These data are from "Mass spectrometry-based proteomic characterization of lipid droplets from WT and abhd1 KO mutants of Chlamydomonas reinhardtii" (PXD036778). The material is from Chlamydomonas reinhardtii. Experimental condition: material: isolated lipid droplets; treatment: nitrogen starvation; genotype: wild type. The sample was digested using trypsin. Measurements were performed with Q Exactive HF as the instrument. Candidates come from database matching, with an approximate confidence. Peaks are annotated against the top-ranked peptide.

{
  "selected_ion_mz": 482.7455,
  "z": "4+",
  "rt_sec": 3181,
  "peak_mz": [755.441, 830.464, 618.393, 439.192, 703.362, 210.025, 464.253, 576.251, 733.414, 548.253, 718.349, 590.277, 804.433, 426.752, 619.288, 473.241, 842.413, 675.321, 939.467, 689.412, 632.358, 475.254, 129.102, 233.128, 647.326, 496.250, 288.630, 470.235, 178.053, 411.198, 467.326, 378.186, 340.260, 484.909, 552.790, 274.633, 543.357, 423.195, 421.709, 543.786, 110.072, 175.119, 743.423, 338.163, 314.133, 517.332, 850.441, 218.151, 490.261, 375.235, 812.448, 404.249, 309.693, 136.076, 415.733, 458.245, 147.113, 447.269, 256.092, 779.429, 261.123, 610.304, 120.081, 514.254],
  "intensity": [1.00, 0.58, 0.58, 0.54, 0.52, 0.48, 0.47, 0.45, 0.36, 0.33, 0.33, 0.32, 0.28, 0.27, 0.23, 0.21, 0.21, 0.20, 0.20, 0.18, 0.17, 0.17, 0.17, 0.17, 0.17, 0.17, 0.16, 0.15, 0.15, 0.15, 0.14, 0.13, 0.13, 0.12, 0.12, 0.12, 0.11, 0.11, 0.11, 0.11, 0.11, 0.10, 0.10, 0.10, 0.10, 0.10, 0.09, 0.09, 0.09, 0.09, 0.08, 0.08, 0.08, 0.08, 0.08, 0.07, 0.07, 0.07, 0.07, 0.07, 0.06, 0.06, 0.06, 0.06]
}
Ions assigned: 175.12 is y1; 375.24 is y3; 490.26 is y4; 842.41 is y7; 421.71 is y7 2+; 939.47 is y8; 470.24 is y8 2+; 610.30 is y16 3+; 718.35 is b6; 543.79 is b10 2+; 473.24 is y4-NH3; 110.07 is H immonium; 120.08 is F immonium
Potential peptides:
1. VAERFDIASPSHQDSLR (prob. 0.99)
Modifications: none; Precursor error: -1.0 ppm; Matched intensity: 15%; Source protein: ELMO domain-containing protein (CHLRE_12g557252v5, A0A2K3D5R4); Location: 118-134; Observed mass: 1926.953 Da; Order not fixed by the main ion series: A2-D6, I7-S9, S11-Q13, S15-L16